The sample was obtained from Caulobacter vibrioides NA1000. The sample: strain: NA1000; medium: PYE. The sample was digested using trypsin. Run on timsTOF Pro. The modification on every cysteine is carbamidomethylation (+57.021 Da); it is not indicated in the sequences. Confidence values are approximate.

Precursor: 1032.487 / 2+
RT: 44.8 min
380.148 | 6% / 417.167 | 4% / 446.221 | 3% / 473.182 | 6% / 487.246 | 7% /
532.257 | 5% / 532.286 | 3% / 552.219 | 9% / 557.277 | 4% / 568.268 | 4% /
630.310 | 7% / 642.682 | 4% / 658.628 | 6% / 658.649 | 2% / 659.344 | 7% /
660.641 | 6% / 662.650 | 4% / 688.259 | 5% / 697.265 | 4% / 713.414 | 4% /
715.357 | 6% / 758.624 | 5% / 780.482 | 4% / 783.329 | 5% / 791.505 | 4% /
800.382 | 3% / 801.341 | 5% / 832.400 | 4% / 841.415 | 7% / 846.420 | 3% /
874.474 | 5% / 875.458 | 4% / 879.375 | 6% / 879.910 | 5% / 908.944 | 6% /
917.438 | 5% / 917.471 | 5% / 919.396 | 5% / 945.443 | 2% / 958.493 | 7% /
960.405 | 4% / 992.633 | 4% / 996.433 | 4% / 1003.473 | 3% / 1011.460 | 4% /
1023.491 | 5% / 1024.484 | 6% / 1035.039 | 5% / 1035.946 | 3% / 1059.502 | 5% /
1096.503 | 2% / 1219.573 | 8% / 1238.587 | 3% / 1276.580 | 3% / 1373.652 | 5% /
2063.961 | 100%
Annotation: 659.344 is y(6) | 958.493 is y(9) | 688.259 is b(6) | 801.341 is b(7) | 1219.573 is b(11) | 1276.580 is b(12) | 783.329 is b(7)-18 | 2063.961 is p
Candidate sequences:
1. MTPDDQLSAFLGEQPATSR | very likely
Modifications: none; Intensity explained: 39%; Organism: Caulobacter vibrioides; Order not shown by the fragments: M1-Q6, S8-F10, Q14-R19